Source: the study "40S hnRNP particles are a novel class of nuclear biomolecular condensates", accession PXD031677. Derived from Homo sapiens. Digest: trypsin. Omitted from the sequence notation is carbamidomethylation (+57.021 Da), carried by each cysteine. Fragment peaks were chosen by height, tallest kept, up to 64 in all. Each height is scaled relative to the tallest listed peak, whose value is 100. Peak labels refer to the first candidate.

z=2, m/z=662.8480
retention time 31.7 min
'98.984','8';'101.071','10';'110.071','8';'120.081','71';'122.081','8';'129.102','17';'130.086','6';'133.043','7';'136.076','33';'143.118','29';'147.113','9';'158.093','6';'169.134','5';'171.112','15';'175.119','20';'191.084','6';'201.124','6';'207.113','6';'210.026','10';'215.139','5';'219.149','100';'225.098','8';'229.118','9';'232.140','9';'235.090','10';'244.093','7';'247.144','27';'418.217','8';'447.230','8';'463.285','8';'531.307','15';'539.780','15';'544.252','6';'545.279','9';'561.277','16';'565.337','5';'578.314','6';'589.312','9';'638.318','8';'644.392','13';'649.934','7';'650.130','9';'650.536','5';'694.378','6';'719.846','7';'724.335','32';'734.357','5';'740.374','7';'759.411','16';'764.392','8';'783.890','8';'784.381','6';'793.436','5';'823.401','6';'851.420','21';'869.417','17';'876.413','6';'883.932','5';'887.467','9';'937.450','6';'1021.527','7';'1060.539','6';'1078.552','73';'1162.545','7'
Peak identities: 147.11 = y1 +K | 463.29 = y4 +TSK | 578.31 = y5 +D | 764.39 = y6 +W | 851.42 = y7 +S | 1021.53 = y9 +GL | 1078.55 = y10 +G | 539.78 = y10^2+ | 589.31 = y11^2+ +V | 247.14 = b2 +FV | 129.10 = y1-H2O | 130.09 = y1-NH3 | 1060.54 = y10-H2O | 219.15 = a2 | 143.12 = int GL-CO | 171.11 = int GL | 201.12 = int LS | 120.08 = Imm-F
Candidates, best first:
- FVGGLSWDTSKK: 99%
Mods: none
Calculated monoisotopic mass: 1323.6823 Da
Intensity explained: 50%
Cleavages seen: 8 of 11
From protein: Heterogeneous nuclear ribonucleoprotein A/B (HNRNPAB, Q99729)
Protein positions: 72-83
Observed mass: 1323.681 Da